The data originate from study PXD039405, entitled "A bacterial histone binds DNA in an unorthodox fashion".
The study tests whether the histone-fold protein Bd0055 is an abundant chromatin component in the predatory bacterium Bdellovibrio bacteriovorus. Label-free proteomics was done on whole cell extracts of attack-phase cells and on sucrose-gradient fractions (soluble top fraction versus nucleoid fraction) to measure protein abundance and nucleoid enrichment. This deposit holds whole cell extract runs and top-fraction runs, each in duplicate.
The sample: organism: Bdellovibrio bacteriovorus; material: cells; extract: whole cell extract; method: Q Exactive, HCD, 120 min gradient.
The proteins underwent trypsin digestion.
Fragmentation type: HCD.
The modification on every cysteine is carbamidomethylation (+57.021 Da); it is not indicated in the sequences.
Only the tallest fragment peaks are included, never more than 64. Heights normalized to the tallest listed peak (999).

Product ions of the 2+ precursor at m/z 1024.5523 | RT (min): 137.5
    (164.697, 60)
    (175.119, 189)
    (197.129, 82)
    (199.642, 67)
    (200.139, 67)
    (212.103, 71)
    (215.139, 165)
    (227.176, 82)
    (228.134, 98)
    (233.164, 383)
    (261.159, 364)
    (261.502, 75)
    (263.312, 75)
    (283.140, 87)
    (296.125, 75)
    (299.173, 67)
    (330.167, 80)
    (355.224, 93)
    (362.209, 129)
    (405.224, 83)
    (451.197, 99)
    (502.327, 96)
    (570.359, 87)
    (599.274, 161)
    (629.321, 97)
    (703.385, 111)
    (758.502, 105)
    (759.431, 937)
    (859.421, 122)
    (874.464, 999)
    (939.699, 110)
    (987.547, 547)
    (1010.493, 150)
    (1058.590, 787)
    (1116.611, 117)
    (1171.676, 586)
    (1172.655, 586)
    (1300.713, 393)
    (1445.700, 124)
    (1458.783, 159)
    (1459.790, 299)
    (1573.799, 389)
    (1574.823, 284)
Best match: FITLDGTEIALN[Deamidated]GAELTIR (confident)
Modifications: deamidation on N12
Chemical formula: C91H150N22O31
Calculated monoisotopic mass: 2047.0837 Da
Share of listed intensity explained: 67%
Bonds covered: 12 of 18
Protein match: Phenylalanine--tRNA ligase beta subunit (pheT, Q6MMJ1)
Organism: Bdellovibrio bacteriovorus
Order taken from the database: F1-I2, G6-T7, G13-E15, L16-I18
Fragment annotation: {"y8": 874.464, "y7": 759.431, "y10": 1058.590, "y11": 1171.676, "y9": 987.547, "y12": 1300.713, "y15": 1573.799, "a2": 233.164, "b2": 261.159, "y1": 175.119, "int(IT)": 215.139, "y14": 1458.783, "b3": 362.209, "b8-H2O": 859.421, "b6-H2O": 629.321, "y4": 502.327, "int(IT-H2O)": 197.129, "int(TLD)": 330.167}